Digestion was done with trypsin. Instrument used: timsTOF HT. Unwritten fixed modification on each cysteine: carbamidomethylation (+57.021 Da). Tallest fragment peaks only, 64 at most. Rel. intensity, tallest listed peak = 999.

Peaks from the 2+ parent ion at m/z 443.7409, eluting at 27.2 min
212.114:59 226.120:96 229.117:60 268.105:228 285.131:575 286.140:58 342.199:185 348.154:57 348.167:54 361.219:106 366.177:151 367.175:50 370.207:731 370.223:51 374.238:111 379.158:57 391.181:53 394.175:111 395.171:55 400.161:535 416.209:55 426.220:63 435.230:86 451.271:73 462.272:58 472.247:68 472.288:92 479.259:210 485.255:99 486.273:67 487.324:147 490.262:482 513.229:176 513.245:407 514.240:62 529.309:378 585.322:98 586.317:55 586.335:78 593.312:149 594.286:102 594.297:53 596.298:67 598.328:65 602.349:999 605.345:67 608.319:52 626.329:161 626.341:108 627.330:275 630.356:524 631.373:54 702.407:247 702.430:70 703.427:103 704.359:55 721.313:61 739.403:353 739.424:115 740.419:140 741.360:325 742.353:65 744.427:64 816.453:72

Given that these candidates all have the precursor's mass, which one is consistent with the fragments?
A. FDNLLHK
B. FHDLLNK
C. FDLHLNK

Answer: B

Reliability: 98%
Assigned peaks: 602.35 [y5], 370.21 [y6^2+], 285.13 [b2], 400.16 [b3], 513.25 [b4], 739.40 [y6], 479.26 [internal HDLL], 342.20 [internal DLL], 626.33 [b5], 366.18 [internal HDL], 487.32 [y4], 374.24 [y3], 585.32 [y5-NH3], 435.23 [precursor-NH3^2+], 229.12 [internal DL], 608.32 [b5-H2O]